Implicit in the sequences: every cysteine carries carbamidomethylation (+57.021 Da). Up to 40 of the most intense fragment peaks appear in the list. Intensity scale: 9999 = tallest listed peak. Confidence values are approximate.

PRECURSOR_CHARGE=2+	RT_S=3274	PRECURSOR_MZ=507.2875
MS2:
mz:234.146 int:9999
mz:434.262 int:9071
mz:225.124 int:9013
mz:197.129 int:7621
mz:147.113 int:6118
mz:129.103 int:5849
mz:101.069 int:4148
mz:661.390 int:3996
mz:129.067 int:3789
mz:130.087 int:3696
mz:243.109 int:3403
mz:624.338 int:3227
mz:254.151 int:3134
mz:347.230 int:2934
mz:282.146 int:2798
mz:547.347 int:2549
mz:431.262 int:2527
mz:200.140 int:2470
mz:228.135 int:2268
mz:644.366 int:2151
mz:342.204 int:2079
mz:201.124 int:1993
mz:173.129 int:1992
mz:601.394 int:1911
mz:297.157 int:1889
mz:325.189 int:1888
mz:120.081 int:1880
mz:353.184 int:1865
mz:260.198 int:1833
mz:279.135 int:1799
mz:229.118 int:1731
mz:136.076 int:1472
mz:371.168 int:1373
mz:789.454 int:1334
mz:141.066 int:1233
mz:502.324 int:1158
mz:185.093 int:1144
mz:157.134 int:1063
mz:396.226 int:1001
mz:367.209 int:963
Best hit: [Gln->pyro-Glu]-QLGANISLSK
Assignment confidence: secure
PTMs: cyclisation to pyroglutamate on the N-terminus
Chemical formula: C44H76N12O15
Calculated mass: 1012.5553 Da
Precursor error: +5.1 ppm
From protein: Elongation factor Ts (tsf, A0AA87TEG1)
Position in protein: 261-270
Precursor neutral mass: 1012.560 Da
Order not fixed by the main ion series: Q1-L2
Identified fragments: 147.113: y1; 234.146: y2; 347.230: y3; 434.262: y4; 547.347: y5; 661.390: y6; 789.454: y8; 225.124: b2; 282.146: b3; 353.184: b4; 129.103: y1-H2O; 130.087: y1-NH3; 644.366: y6-NH3; 197.129: a2; 254.151: a3; 325.189: a4; 129.067: int GA; 173.129: int IS-CO; 200.140: int NI-CO; 201.124: int IS; 228.135: int NI; 243.109: int GAN

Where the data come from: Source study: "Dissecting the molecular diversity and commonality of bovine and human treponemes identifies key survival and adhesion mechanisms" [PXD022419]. Experimental condition: organism: Treponema sp. T19; material: cell pellet. Protein cleavage by trypsin. The peptides were measured on Q Exactive.